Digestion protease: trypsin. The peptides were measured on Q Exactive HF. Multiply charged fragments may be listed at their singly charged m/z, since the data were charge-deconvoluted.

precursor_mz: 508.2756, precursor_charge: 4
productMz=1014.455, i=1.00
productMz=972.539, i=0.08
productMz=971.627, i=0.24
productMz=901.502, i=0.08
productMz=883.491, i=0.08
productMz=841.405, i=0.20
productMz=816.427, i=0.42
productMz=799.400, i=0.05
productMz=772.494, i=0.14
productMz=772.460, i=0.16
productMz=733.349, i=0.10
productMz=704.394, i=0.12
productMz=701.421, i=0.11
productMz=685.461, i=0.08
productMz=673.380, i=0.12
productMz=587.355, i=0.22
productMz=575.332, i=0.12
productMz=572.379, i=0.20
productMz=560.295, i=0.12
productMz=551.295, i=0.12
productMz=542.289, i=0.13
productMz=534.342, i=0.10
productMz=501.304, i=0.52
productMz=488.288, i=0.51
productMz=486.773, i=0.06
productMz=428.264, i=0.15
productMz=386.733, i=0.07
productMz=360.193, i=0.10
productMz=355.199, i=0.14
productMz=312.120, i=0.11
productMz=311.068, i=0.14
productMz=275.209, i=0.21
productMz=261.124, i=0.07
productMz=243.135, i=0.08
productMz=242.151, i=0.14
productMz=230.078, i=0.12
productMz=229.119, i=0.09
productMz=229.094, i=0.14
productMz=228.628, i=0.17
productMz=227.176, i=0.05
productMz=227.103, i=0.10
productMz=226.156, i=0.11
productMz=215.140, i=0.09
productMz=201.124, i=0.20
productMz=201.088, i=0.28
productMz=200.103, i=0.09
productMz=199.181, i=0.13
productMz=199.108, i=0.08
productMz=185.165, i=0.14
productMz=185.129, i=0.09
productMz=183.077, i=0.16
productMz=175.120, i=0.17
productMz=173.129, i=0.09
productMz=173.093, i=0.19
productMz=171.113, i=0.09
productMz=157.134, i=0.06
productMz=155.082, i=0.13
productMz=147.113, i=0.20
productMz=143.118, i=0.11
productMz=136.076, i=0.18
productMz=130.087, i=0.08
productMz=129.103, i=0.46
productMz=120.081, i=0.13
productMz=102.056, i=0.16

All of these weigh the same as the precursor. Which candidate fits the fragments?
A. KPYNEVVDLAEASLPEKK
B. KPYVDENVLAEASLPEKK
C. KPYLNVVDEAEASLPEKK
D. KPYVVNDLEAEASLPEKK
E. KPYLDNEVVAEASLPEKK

Answer: D, KPYVVNDLEAEASLPEKK.

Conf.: 99%
Identified fragments: 102.056 (immonium E) | 129.103 (y1-H2O) | 130.087 (y1-NH3) | 136.076 (immonium Y) | 147.113 (y1) | 226.156 (b2) | 242.151 (y4-H2O^2) | 275.209 (y2) | 355.199 (int. PEK) | 360.193 (int. PYV) | 386.733 (y7^2) | 486.773 (y9^2) | 488.288 (b4) | 501.304 (y4) | 542.289 (y10-H2O^2) | 551.295 (y10^2) | 587.355 (b5) | 701.421 (y6) | 772.460 (y7) | 799.400 (b7-NH3) | 816.427 (b7) | 883.491 (y8-H2O) | 901.502 (y8) | 972.539 (y9)